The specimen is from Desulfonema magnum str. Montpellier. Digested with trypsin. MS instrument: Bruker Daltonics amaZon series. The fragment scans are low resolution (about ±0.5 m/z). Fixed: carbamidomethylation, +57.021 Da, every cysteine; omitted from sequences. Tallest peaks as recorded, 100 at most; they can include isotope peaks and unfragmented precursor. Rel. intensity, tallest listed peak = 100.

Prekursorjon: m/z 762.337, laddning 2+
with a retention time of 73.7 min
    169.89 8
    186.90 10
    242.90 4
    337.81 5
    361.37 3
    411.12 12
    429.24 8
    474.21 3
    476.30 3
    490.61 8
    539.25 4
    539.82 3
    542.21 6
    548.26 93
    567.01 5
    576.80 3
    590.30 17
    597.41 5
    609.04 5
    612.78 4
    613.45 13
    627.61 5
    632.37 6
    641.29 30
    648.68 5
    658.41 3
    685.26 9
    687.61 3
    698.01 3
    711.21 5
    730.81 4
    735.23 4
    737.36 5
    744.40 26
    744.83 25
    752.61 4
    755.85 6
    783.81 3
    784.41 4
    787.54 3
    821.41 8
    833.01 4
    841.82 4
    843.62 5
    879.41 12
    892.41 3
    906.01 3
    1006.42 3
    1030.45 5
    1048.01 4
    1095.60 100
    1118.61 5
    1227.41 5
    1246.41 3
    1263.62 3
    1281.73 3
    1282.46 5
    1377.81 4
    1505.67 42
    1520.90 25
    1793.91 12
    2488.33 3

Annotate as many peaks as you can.
mz,ion
1095.60,y9
548.26,y9++
641.29,y11++
590.30,y5
879.41,y7-H2O
411.12,b4-H2O
429.24,b4
632.37,y11-H2O++
1030.45,b9-H2O
737.36,y6
539.25,y9-H2O++
612.78,y10++
698.01,y12++
361.37,y3
1263.62,y11-H2O
476.30,y4
787.54,b7
1281.73,y11

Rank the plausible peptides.
EIGEPTCFNDVDK
P(correct): 99%
Lower-ranked matches: none in contention

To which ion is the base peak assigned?
What appears at m/z 1095.60 is y9, namely the last 9 residues (PTCFNDVDK), charge 1+.

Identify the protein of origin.
CoA-binding domain-containing protein (dnm_025880, A0A975GMD4), residues 458 to 470.

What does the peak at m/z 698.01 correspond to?
The peak at m/z 698.01 comes from y12++, that is, the last 12 residues (IGEPTCFNDVDK), charge 2+.

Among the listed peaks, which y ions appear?
y3, y4, y5, y6, y9, y10, y11 and y12.